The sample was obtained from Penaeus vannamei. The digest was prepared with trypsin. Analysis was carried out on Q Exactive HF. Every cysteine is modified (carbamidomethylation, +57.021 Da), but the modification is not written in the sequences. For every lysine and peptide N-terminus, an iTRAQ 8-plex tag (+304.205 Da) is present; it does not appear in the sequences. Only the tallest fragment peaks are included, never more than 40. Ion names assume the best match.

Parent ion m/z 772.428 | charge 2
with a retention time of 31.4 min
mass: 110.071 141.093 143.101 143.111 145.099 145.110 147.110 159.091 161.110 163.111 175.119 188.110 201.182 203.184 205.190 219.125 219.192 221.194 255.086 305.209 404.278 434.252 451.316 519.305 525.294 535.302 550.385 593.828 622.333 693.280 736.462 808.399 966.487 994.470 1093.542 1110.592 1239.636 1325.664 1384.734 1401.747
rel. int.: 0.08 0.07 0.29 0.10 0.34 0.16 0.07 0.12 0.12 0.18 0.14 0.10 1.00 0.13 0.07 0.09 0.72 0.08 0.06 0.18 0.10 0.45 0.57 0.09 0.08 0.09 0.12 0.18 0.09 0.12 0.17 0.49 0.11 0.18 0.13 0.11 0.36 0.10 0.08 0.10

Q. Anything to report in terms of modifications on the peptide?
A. The answer is no.

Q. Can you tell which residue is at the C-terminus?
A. K, lysine.

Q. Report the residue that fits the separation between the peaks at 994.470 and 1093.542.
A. The distance between the peaks is 99.072, which fits the residue mass of valine (V), 99.068.

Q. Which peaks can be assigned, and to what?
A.
159.091: immonium W
305.209: whole tag
434.252: b1
451.316: y1
535.302: b2
550.385: y2
622.333: b3
736.462: y3
808.399: b5
994.470: b6
1093.542: b7
1110.592: y7

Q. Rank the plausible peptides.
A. ETSADWVK
Conf.: 99%
Runners-up: none

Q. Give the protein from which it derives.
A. Putative cytoplasmic FMR1-interacting protein (C7M84_022327, A0A3R7T0R6), residues 817 to 824.

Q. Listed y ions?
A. y1, y2, y3 and y7.